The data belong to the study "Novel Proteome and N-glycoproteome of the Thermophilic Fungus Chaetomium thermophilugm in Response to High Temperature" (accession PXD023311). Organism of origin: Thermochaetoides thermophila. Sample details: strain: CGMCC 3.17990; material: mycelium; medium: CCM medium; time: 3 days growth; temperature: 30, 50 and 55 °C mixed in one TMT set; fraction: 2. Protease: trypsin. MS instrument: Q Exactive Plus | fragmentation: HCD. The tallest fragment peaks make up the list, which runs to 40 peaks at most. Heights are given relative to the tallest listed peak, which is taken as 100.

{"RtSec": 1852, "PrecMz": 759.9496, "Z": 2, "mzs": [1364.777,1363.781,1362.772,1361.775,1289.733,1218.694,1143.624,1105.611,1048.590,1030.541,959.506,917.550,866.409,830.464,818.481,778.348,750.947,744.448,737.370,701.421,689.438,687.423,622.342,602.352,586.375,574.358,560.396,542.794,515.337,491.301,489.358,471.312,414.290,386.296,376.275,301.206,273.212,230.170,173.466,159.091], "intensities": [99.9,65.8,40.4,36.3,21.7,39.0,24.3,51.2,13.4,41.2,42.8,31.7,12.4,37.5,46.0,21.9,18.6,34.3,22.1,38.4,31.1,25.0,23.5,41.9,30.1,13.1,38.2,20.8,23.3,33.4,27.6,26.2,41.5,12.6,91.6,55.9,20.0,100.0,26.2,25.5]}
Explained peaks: 376.275 is y1, 489.358 is y2, 560.396 is y3, 689.438 is y4, 818.481 is y5, 917.550 is y6, 1048.590 is y7, 1105.611 is y8, 1218.694 is y9, 301.206 is b1, 414.290 is b2, 471.312 is b3, 602.352 is b4, 701.421 is b5, 830.464 is b6, 959.506 is b7, 1030.541 is b8, 1143.624 is b9, 273.212 is a1, 386.296 is a2, 574.358 is a4, 750.947 is p-H2O²⁺, 230.170 is cleaved tag
Sequence: (+229.16)-ALGMVEEALK(+229.16) (99%)
Monoisotopic mass: 1517.8893 Da
Share of listed intensity explained: 61%
Bond coverage: 9 of 9
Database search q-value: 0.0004
Source protein: amidase (CTHT_0059210, G0SD75)
Location: 326-335
Species: Chaetomium thermophilum
Measured neutral mass: 1517.885 Da
Order not fixed by the main ion series: none